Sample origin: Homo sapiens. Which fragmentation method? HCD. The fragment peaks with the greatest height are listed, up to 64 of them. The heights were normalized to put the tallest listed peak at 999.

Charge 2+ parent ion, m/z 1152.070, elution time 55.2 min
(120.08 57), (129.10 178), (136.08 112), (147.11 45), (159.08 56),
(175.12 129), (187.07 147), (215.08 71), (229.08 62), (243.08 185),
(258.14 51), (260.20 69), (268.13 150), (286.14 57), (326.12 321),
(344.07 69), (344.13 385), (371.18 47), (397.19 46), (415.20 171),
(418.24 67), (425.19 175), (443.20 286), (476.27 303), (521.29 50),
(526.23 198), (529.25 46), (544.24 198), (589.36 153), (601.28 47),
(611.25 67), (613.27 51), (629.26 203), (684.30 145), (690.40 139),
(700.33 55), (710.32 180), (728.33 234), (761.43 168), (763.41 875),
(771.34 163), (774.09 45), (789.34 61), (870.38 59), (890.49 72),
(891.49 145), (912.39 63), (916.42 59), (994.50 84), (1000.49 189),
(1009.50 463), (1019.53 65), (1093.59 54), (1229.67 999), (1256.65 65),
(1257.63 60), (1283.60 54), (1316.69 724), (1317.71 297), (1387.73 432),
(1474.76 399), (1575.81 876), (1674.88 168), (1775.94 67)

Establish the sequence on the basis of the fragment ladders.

Precursor (2+) at m/z 1152.070: neutral mass 2302.125 Da.

y series read C-terminus first; origin at water plus a proton (19.018):
y1 147.11: +128.09 = K
y2 260.20: +113.09 = L/I
y4 476.27: +216.07 = tentatively D + T, or E + S, order unknown
y5 589.36: +113.09 = L/I
y6 690.40: +101.04 = T
y7 761.43: +71.03 = A
y8 890.49: +129.06 = E
y9 1019.53: +129.04 = E
y11 1229.67: +210.14 = tentatively L/I + P, order unknown
y12 1316.69: +87.02 = S
y13 1387.73: +71.04 = A
y14 1474.76: +87.03 = S
y15 1575.81: +101.05 = T
y16 1674.88: +99.07 = V
y17 1775.94: +101.06 = T
What is left from the last y ion to MH+: 527.19 = an unresolved gap

The b ladder begins at 1.007 (a proton) and is read from the N-terminus:
b? 629.26: +628.25 = an unresolved gap
b? 728.33: +99.07 = V
b? 916.42: +188.09 = tentatively S + T, order unknown

That gives [gap 527.19]TVTSAS[gap 210.14]EEATL[gap 216.07]LK; these steps do not settle the rest. Each L may be isoleucine.

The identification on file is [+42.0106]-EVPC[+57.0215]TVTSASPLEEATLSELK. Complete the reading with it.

527.19 Da is [+42.0106]-EVPC[+57.0215], whose residues add up to 527.205.
210.14 Da is PL, whose residues add up to 210.137.
216.07 Da is SE, whose residues add up to 216.075.
Calculated mass 2302.125 Da; observed 2302.125 Da.

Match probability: 0.99
Fragment annotation:
- y1 +K, 147.11
- y2 +L, 260.20
- y4 +SE, 476.27
- y5 +L, 589.36
- y6 +T, 690.40
- y7 +A, 761.43
- y8 +E, 890.49
- y9 +E, 1019.53
- y11 +PL, 1229.67
- y12 +S, 1316.69
- y13 +A, 1387.73
- y14 +S, 1474.76
- y15 +T, 1575.81
- y16 +V, 1674.88
- y17 +T, 1775.94
- b5, 629.26
- b6 +V, 728.33
- b8 +TS, 916.42
- y1-H2O, 129.10
- b5-H2O, 611.25
- b6-H2O, 710.32
- int(SA), 159.08